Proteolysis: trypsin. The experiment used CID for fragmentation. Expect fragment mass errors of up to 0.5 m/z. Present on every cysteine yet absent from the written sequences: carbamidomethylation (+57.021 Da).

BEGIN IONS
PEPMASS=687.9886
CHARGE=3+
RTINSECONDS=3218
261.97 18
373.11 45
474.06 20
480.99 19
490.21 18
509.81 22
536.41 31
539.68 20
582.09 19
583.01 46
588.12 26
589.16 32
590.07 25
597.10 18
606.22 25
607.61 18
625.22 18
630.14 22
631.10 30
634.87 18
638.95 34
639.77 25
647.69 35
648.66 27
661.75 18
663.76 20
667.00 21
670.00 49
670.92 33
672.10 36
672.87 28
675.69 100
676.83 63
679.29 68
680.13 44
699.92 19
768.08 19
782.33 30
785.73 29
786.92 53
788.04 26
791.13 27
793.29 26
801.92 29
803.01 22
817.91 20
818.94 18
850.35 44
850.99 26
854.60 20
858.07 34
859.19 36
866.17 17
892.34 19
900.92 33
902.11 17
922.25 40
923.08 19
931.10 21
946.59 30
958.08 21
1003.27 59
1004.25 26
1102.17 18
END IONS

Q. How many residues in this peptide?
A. 17 residues long.

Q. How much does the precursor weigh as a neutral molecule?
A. That works out to 2060.944 Da: (m/z − 1.00728) × 3.

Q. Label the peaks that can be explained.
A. 261.97 = y2 +SR; 672.10 = y11^2; 509.81 = b9^2; 647.69 = b11^2 +FE; 785.73 = b13^2 +EF; 850.35 = b14^2 +E; 900.92 = b15^2 +T; 490.21 = b4-H2O

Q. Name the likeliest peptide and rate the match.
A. QLHENPELGFEEFETSR - almost certain, 99%